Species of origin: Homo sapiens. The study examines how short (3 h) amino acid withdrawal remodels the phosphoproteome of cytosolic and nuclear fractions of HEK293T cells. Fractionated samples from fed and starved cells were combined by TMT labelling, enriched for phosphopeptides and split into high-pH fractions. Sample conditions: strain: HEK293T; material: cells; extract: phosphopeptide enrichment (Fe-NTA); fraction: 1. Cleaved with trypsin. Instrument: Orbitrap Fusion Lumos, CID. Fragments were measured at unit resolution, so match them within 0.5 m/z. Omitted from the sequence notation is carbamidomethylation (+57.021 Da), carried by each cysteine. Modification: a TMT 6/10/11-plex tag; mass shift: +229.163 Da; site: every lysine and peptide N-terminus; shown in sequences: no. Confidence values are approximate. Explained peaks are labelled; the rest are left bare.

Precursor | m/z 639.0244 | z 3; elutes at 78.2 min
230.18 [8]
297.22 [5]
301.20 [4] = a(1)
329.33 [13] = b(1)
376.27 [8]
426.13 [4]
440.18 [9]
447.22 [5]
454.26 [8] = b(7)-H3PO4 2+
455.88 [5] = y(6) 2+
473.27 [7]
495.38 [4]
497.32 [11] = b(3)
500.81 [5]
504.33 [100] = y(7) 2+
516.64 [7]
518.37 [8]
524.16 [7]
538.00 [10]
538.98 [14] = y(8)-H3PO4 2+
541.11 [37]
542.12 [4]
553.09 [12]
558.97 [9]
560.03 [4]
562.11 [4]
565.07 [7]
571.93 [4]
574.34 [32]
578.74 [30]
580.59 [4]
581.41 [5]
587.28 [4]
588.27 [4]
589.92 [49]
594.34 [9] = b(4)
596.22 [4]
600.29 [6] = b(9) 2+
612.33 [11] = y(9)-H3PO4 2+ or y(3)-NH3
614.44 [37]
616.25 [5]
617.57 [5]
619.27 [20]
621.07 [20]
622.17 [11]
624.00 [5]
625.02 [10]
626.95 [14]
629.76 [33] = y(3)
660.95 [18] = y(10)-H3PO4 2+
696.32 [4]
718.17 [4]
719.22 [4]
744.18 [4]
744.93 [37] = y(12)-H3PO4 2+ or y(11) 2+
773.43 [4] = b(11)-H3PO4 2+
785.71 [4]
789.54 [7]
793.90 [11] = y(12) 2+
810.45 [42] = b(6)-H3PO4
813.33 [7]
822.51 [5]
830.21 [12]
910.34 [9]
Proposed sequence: VPAPFS[Phospho]PPPSKPR [0.99]
PTMs: phosphorylation on S6
Chemical formula: C81[13C]8H142N19[15N]2O23P
Matched intensity: 40%
Bonds covered: 7 of 12
From protein: NHS-like protein 3 (NHSL3, Q9P206)
Protein positions: 607-619
Taxon: Homo sapiens
Residues the ladder does not order: P2-A3, F5-S6, K11-R13